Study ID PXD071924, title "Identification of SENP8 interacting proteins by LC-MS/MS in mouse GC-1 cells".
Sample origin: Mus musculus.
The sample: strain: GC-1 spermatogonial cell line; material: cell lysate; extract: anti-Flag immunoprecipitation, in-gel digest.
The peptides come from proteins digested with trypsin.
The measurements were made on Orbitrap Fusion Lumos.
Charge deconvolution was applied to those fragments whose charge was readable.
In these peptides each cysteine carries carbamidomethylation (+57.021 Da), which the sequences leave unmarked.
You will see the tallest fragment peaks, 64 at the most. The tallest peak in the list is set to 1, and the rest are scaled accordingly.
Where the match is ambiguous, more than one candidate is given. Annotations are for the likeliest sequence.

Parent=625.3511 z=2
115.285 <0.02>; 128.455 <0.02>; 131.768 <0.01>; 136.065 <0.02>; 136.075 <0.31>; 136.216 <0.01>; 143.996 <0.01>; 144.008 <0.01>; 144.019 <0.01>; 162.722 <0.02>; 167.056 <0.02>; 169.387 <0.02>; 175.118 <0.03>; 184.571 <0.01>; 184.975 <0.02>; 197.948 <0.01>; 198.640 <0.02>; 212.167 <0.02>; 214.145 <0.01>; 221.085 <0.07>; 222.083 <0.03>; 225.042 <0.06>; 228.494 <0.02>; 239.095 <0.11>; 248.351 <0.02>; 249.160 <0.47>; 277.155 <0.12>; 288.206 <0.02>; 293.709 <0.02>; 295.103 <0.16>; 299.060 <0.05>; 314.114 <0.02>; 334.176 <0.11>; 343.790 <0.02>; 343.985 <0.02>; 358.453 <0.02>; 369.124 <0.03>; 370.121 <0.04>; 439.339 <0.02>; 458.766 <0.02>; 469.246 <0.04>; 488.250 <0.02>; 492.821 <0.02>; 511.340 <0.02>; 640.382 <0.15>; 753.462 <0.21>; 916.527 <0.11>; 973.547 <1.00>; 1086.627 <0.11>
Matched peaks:
  175.118 y1 +R
  288.206 y2 +L
  640.382 y5 +E(-18.01)QL
  753.462 y6 +L
  916.527 y7 +Y
  458.766 y7^2
  973.547 y8 +G
  1086.627 y9 +L
  277.155 b2 +YL
  334.176 b3 +G
  249.160 a2
  136.075 Y immonium
Rank 1: YLGYLE(-18.01)QLLR
Conf.: moderate
Other possibilities: none